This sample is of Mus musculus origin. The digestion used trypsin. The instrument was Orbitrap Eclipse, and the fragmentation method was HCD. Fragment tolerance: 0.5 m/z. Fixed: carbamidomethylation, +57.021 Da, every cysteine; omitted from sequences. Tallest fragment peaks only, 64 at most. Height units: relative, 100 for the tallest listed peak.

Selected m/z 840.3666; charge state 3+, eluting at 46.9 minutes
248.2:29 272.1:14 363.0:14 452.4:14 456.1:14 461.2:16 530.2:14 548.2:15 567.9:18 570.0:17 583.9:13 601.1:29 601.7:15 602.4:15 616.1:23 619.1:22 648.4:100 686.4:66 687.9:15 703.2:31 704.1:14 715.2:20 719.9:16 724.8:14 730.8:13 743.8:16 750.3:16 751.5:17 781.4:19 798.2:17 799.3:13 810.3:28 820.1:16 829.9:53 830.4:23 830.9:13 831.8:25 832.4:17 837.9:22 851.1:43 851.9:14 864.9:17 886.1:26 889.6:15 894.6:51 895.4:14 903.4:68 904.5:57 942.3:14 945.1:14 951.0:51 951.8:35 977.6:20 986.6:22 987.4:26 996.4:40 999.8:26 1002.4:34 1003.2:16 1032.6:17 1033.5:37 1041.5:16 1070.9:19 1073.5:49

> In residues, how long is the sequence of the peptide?
Length: 24 residues.

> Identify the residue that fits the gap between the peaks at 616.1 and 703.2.
The two peaks differ by 87.1; this matches serine (S), residue mass 87.0.

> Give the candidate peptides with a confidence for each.
SCDGQALSSQDPEAAVSLSCGHSR, 99%

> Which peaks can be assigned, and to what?
y8: 903.4
y18(2+): 951.0
y17(2+): 894.6
y10: 1073.5
y16(2+): 851.1
y9: 1002.4
y6: 703.2
b2: 248.2
b6-H2O: 601.1
y5: 616.1
y19(2+): 986.6
b6: 619.1
b20(2+): 1032.6
y14(2+): 743.8
y21(3+): 719.9
y9+i: 1003.2
b5: 548.2
y8(2+): 452.4
y4: 456.1
y6+i: 704.1
b5-H2O: 530.2
b3: 363.0

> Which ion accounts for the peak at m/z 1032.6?
The ion at m/z 1032.6 is b20(2+), corresponding to the first 20 residues (SCDGQALSSQDPEAAVSLSC), charge 2+.

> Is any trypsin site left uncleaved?
Missed cleavages: none.

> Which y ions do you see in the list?
y4, y5, y6, y8, y9, y10, y14, y16, y17, y18, y19 and y21.